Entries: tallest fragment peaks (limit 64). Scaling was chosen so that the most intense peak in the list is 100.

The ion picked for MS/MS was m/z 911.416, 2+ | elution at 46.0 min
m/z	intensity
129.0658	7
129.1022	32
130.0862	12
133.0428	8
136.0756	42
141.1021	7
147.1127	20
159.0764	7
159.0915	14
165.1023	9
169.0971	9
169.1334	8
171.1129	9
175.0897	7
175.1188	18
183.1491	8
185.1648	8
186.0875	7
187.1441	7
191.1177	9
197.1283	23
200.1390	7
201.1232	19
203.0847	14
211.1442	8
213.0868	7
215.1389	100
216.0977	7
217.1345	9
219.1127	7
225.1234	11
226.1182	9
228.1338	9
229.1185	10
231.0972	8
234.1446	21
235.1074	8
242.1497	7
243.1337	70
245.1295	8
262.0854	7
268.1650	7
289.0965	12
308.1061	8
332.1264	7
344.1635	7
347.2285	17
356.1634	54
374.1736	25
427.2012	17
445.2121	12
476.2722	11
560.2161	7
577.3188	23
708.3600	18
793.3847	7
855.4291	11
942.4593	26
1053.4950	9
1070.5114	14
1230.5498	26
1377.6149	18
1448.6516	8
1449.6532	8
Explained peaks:
| m/z | ion |
|---|---|
| 129.1022 | y1-H2O |
| 130.0862 | y1-NH3 |
| 133.0428 | immonium C(cam) |
| 147.1127 | y1 |
| 175.0897 | internal MA-CO |
| 191.1177 | internal AF-CO |
| 201.1232 | internal LS |
| 203.0847 | internal MA |
| 213.0868 | internal TE-H2O |
| 215.1389 | a2 |
| 216.0977 | internal QS |
| 217.1345 | internal IM-CO |
| 219.1127 | internal AF |
| 225.1234 | b2-H2O |
| 231.0972 | internal TE |
| 234.1446 | y2 |
| 235.1074 | internal SF |
| 243.1337 | b2 |
| 245.1295 | internal IM |
| 289.0965 | internal C[Carbamidomethyl]Q |
| 308.1061 | internal FC[Carbamidomethyl] |
| 347.2285 | y3 |
| 356.1634 | b3-H2O |
| 374.1736 | b3 |
| 427.2012 | b4-H2O |
| 445.2121 | b4 |
| 476.2722 | y4 |
| 577.3188 | y5 |
| 708.3600 | y6 |
| 855.4291 | y7 |
| 942.4593 | y8 |
| 1053.4950 | y9-NH3 |
| 1070.5114 | y9 |
| 1230.5498 | y10 |
| 1377.6149 | y11 |
| 1448.6516 | y12 |
| 1449.6532 | y12 isotope |
Candidate sequences:
* EIMAFC[Carbamidomethyl]QSFMTELSK (0.99)
Chemical formula: C79H124N18O25S3 | Matched intensity: 72% | Cleavages seen: 13 of 14 | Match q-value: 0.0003 | Precursor neutral mass: 1820.817 Da | Residues the ladder does not order: E1-I2

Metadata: Proteolysis: trypsin. Data were collected with HCD fragmentation on Q Exactive.